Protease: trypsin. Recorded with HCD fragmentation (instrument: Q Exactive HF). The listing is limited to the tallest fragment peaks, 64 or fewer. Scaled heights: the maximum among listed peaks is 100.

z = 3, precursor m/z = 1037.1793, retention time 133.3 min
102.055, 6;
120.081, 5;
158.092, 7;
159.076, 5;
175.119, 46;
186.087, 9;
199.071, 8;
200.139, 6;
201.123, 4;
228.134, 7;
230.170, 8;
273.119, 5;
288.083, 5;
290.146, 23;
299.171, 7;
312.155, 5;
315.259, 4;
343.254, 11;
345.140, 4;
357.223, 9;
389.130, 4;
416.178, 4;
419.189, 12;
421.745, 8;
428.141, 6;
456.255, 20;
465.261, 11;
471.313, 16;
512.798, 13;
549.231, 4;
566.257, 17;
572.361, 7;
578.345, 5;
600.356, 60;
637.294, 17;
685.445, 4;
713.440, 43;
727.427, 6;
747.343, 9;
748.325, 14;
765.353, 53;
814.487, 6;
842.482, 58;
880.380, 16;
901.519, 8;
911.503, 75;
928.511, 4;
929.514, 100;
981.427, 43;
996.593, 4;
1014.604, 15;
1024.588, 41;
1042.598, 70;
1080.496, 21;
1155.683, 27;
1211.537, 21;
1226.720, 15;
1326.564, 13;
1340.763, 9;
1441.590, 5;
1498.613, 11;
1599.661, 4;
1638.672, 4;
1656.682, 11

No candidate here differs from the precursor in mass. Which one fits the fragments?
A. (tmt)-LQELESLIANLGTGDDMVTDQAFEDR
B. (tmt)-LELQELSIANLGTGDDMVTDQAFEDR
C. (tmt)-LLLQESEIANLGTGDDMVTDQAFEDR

A, namely (tmt)-LQELESLIANLGTGDDMVTDQAFEDR.

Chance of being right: 0.99
Marked peaks: 929.514 (b6); 911.503 (b6-H2O); 1042.598 (b7); 600.356 (b3); 842.482 (b5); 765.353 (y6); 175.119 (y1); 981.427 (y8); 713.440 (b4); 1024.588 (b7-H2O); 1155.683 (b8); 290.146 (y2); 1211.537 (y10); 1080.496 (y9); 637.294 (y5); 566.257 (y4); 471.313 (b2); 880.380 (y7); 1014.604 (a7); 1226.720 (b9); 748.325 (y6-NH3); 1326.564 (y11); 419.189 (y3); 1656.682 (y15); 343.254 (b1); 1498.613 (y13); 186.087 (int AN); 1340.763 (b10); 747.343 (y6-H2O); 230.170 (cleaved tag); 901.519 (a6); 299.171 (int IAN); 158.092 (y1-NH3); 572.361 (a3); 228.134 (int NL); 102.055 (imm(E)); 200.139 (int NL-CO); 814.487 (a5); 159.076 (int GT); 288.083 (int GDD); 1441.590 (y12); 273.119 (y2-NH3); 120.081 (imm(F)); 389.130 (int TGDD); 345.140 (int TDQ); 685.445 (a4); 549.231 (y4-NH3); 1599.661 (y14); 201.123 (int SL); 416.178 (int TDQA); 315.259 (a1); 1638.672 (y15-H2O)